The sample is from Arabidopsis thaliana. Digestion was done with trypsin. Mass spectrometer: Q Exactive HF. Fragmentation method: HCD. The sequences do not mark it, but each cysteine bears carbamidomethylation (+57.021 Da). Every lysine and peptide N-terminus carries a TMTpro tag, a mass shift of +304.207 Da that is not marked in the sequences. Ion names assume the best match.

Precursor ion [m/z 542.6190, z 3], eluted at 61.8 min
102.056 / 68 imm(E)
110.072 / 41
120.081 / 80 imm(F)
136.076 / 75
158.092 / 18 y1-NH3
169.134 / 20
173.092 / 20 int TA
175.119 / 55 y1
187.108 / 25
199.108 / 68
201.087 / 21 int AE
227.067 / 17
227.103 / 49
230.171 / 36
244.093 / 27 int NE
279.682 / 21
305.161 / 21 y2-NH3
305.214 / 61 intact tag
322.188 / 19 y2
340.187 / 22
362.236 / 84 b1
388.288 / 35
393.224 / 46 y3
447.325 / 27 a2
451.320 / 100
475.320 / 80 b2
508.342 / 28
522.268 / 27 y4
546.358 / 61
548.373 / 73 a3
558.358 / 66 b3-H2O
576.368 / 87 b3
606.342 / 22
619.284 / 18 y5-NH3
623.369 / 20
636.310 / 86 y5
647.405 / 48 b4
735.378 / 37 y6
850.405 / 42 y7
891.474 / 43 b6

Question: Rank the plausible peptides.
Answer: GLTAEDVNEAFR
Estimated probability: 0.99

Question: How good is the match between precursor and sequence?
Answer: Expected m/z 542.6200; deviation -1.8 ppm.

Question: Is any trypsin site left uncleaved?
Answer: None present.